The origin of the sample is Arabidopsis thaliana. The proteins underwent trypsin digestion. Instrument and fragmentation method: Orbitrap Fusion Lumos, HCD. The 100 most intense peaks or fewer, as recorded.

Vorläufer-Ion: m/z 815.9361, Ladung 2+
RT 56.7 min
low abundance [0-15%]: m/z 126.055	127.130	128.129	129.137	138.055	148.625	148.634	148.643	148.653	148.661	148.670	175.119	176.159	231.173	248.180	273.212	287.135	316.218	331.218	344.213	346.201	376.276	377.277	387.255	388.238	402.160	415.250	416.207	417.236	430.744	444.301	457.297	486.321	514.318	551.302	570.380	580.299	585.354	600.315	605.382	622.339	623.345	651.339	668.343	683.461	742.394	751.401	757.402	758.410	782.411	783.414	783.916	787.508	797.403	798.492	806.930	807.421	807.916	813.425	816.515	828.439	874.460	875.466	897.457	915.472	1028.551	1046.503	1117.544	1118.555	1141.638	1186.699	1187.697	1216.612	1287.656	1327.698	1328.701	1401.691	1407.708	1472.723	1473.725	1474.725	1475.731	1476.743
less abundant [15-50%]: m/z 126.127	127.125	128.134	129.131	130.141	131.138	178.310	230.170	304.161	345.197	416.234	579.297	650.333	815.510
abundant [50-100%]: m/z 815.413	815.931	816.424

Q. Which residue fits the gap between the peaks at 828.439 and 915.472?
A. Subtraction gives 87.033, which matches the residue mass of serine (S) (87.032).

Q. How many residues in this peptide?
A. The peptide has 14 residues.

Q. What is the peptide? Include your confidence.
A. [+229.1629]-NAVAGDASLLADER
Match confidence: 0.99
Lower-ranked matches: none

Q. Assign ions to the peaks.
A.
- precursor++, 815.931
- y2, 304.161
- reporter ion, 131.138
- reporter ion, 130.141
- reporter ion, 128.134
- reporter ion, 126.127
- cleaved tag, 230.170
- reporter ion, 127.125
- reporter ion, 129.131
- y8, 874.460
- b1, 344.213
- b6, 757.402
- b2, 415.250
- b3, 514.318
- y11, 1117.544
- y1, 175.119
- b12, 1327.698
- b4, 585.354
- b8, 915.472
- y12, 1216.612
- y10, 1046.503
- y13, 1287.656
- precursor-NH3++, 807.421
- b9, 1028.551
- b7, 828.439
- a2, 387.255
- a3, 486.321
- reporter ion, 129.137
- y2-NH3, 287.135
- reporter ion, 127.130
- b6 13C, 758.410
- precursor-NH3++ 13C, 807.916
- b10, 1141.638
- cleaved tag 13C, 231.173
- b12 13C, 1328.701
- b8-H2O, 897.457
- y8 13C, 875.466
- a1, 316.218
- reporter ion, 128.129
- y11 13C, 1118.555
- y3-NH3, 402.160
- precursor-H2O++, 806.930

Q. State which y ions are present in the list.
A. y1, y2, y8, y10, y11, y12 and y13.

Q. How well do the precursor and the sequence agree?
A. Theoretical m/z 815.9335; mass error +3.2 ppm.

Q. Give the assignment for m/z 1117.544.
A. Peak at m/z 1117.544, assigned y11: the last 11 residues (AGDASLLADER), charge 1+.

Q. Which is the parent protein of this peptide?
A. Protein phosphatase 2C 56 (ABI1, P49597), residues 373 to 386 (not unique: other genes encoding it, 1).